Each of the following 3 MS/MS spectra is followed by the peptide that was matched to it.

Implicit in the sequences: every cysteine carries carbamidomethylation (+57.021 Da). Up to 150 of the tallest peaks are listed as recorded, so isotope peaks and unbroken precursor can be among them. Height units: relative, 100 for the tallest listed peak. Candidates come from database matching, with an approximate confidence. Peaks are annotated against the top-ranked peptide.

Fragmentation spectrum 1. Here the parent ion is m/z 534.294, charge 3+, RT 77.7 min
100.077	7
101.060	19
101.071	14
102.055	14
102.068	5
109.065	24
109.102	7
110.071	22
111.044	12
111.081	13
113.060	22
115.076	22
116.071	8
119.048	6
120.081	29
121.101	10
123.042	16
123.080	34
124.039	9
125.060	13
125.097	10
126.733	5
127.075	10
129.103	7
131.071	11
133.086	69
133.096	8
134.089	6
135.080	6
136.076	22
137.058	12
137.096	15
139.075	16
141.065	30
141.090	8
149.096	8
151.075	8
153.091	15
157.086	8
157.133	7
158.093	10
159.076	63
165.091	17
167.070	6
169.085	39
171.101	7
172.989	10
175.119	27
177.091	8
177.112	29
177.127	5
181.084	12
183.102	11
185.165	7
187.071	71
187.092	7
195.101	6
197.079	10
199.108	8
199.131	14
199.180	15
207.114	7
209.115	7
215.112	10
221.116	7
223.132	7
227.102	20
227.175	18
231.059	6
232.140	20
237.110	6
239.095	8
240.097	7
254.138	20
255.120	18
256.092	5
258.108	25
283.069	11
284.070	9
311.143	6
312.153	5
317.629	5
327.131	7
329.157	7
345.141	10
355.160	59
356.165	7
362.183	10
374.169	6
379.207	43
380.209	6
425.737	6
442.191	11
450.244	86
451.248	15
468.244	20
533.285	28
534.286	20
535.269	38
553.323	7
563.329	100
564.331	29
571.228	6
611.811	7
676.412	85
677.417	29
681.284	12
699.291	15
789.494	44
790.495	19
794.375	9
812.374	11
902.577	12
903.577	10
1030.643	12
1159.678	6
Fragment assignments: 175.12 is y1 +R; 232.14 is y2 +G; 379.21 is y3 +F; 450.24 is y4 +A; 563.33 is y5 +L; 676.41 is y6 +L; 789.49 is y7 +L; 902.58 is y8 +I; 1030.64 is y9 +Q; 1159.68 is y10 +E; 187.07 is b2 +GE; 258.11 is b3 +A; 345.14 is b4 +S; 442.19 is b5 +P; 571.23 is b6 +E; 699.29 is b7 +Q; 812.37 is b8 +I; 158.09 is y1-NH3; 215.11 is y2-NH3; 362.18 is y3-NH3; 327.13 is b4-H2O; 681.28 is b7-H2O; 159.08 is a2; 199.11 is internal PE-CO; 199.18 is internal IL-CO; 227.10 is internal PE; 227.18 is internal IL; 355.16 is internal PEQ; 468.24 is internal PEQI; 101.07 is imm(Q); 102.06 is imm(E); 120.08 is imm(F); 356.17 is internal PEQ 13C; 380.21 is y3 13C; 451.25 is y4 13C; 564.33 is y5 13C; 677.42 is y6 13C; 790.50 is y7 13C; 903.58 is y8 13C
Peptide call: GEASPEQILLLAFGR
P(correct): 99%
Mods: none
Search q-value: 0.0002
Precursor neutral mass: 1599.860 Da
Residues the ladder does not order: G1-E2

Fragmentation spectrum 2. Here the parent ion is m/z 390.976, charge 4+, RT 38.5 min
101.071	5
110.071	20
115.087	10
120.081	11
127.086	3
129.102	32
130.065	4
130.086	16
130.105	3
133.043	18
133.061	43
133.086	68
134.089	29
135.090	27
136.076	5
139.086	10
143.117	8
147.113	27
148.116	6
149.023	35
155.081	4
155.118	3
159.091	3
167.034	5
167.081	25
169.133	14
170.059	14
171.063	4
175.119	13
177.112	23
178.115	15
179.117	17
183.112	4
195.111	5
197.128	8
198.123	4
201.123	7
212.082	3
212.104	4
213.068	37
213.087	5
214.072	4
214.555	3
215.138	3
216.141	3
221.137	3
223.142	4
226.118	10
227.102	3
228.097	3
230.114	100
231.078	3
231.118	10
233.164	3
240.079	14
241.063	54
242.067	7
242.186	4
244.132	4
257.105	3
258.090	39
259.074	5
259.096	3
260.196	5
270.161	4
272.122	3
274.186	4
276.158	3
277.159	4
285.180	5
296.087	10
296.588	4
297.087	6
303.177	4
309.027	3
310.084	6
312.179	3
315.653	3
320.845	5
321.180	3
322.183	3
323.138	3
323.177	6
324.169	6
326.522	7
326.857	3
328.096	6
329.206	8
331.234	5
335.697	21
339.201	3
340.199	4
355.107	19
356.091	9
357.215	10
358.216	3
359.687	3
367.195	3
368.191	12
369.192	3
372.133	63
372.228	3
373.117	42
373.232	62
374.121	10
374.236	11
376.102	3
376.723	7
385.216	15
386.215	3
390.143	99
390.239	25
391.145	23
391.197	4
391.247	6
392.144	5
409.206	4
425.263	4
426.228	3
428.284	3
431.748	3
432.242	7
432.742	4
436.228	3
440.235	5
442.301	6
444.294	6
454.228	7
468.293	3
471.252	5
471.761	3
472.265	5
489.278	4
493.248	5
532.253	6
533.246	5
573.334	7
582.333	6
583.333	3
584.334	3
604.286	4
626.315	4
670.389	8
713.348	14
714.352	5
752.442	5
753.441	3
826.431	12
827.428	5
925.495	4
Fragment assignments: 147.11 is y1 +K; 260.20 is y2 +L; 331.23 is y3 +A; 468.29 is y4 +H; 582.33 is y5 +N; 752.44 is y7 +GI; 376.72 is y7(2+); 489.28 is y9(2+) +PQ; 326.52 is y9(3+); 242.19 is b2 +IK; 357.22 is b3 +D; 472.27 is b13(3+); 129.10 is y1-H2O; 130.09 is y1-NH3; 432.24 is y8-NH3(2+); 339.20 is b3-H2O; 101.07 is imm(Q); 110.07 is imm(H); 130.11 is y1-H2O 13C; 148.12 is y1 13C; 326.86 is y9(3+) 13C; 358.22 is b3 13C; 432.74 is y8-NH3(2+) 13C; 583.33 is y5 13C; 753.44 is y7 13C
Peptide call: IKDINPQGINHALK
P(correct): 90%
Mods: none
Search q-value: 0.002
Precursor neutral mass: 1559.875 Da
Residues the ladder does not order: I1-K2, I4-N5, P6-Q7, G8-I9

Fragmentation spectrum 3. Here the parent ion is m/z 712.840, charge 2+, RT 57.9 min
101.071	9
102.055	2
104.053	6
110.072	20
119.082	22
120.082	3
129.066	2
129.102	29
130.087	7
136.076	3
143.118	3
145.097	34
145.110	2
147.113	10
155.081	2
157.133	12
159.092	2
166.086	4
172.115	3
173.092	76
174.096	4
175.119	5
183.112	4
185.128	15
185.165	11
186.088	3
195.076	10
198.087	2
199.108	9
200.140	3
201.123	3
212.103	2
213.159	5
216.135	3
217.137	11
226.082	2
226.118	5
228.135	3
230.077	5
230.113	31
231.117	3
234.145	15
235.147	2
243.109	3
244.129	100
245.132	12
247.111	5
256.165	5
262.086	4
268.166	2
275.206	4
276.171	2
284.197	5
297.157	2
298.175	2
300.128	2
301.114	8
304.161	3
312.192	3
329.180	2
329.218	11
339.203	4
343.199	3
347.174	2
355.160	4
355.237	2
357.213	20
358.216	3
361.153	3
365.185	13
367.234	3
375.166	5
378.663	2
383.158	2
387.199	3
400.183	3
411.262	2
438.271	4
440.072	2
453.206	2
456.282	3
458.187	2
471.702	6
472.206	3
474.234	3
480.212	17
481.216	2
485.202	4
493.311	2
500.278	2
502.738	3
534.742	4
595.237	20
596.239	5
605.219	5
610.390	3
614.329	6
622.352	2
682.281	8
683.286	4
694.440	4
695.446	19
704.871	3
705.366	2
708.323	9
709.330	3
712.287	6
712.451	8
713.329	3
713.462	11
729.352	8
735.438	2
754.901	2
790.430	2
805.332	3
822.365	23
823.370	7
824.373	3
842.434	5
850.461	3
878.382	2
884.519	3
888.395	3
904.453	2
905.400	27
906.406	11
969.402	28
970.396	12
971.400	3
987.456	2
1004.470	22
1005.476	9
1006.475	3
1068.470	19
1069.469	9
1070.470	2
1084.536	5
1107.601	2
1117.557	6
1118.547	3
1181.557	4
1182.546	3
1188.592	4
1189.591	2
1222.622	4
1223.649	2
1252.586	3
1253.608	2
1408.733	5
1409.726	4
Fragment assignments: 147.11 is y1 +K; 234.15 is y2 +S; 365.19 is y3 +M; 480.21 is y4 +D; 595.24 is y5 +D; 708.32 is y6 +I; 822.37 is y7 +N; 969.40 is y8 +M[+15.9949]; 485.20 is y8(2+); 1068.47 is y9 +V; 534.74 is y9(2+); 1181.56 is y10 +L; 1252.59 is y11 +A; 173.09 is b2 +TA; 244.13 is b3 +A; 357.21 is b4 +L; 456.28 is b5 +V; 129.10 is y1-H2O; 130.09 is y1-NH3; 347.17 is y3-H2O; 805.33 is y7-NH3; 905.40 is y8-CH4SO; 453.21 is y8-CH4SO(2+); 1004.47 is y9-CH4SO; 502.74 is y9-CH4SO(2+); 1117.56 is y10-CH4SO; 1188.59 is y11-CH4SO; 155.08 is b2-H2O; 226.12 is b3-H2O; 339.20 is b4-H2O; 438.27 is b5-H2O; 145.10 is a2; 216.14 is a3; 329.22 is a4; 157.13 is internal AL-CO; 185.13 is internal AL; 185.17 is internal LV-CO; 200.14 is internal NI-CO; 213.16 is internal LV; 228.14 is internal NI; 247.11 is internal VM[+15.9949]; 256.17 is internal AAL; 262.09 is internal M[+15.9949]N; 284.20 is internal ALV; 361.15 is internal VM[+15.9949]N; 375.17 is internal M[+15.9949]NI; 458.19 is internal NIDD; 474.23 is internal LVM[+15.9949]N; 104.05 is imm(M); 174.10 is b2 13C; 235.15 is y2 13C; 245.13 is b3 13C; 358.22 is b4 13C; 481.22 is y4 13C; 596.24 is y5 13C; 709.33 is y6 13C; 823.37 is y7 13C; 824.37 is y7 13C2; 906.41 is y8-CH4SO 13C; 1005.48 is y9-CH4SO 13C; 1006.48 is y9-CH4SO 13C2; 1069.47 is y9 13C; 1070.47 is y9 13C2; 1189.59 is y11-CH4SO 13C
Peptide call: TAALVM[+15.9949]NIDDMSK
P(correct): 99%
Mods: oxidation on M6
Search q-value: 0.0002
Precursor neutral mass: 1423.665 Da
Residues the ladder does not order: T1-A2

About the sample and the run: Proteins were subjected to digestion with trypsin. Tandem mass spectra were obtained on Q Exactive HF by means of HCD fragmentation.